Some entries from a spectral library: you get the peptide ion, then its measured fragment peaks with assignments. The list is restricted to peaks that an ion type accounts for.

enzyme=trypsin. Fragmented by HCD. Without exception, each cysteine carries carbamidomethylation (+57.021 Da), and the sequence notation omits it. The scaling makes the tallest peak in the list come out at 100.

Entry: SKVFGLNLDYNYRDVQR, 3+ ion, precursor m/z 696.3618
171.113 3 int GL
175.119 8 y1
198.123 6 b2-H2O
199.107 3 b2-NH3
216.134 32 b2
297.192 13 b3-H2O
304.165 3 int VFG
315.202 21 b3
402.246 10 y3
462.271 5 b4
557.275 24 y8++
671.331 5 y10++
728.352 13 y11++
784.894 8 y12++
813.404 51 y13++
878.427 5 y14-NH3++
886.938 100 y14++
927.962 3 y15-NH3++
936.472 79 y15++
1211.541 4 y9-NH3
Reliability: 0.99

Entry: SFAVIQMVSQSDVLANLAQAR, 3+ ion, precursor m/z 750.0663
175.119 11 y1
186.087 6 int AN
207.112 20 a2
216.098 9 int SQ
235.107 26 b2
242.150 12 int IQ
246.156 10 y2
299.171 6 int LAN
306.144 50 b3
373.190 7 int IQM
374.214 15 y3
377.218 12 a4
405.213 35 b4
418.156 10 int SQSD
445.251 48 y4
500.287 6 b5-H2O
518.297 13 b5
558.335 20 y5
628.349 6 b6-H2O
646.354 7 b6
672.378 71 y6
726.389 9 y7-NH3
743.415 100 y7
777.395 18 b7
856.499 70 y8
858.451 6 b8-H2O
876.465 16 b8
955.567 18 y9
1070.592 14 y10
1157.626 22 y11
1285.679 6 y12
1293.610 10 b12
1372.713 20 y13
1471.780 6 y14
Reliability: 0.99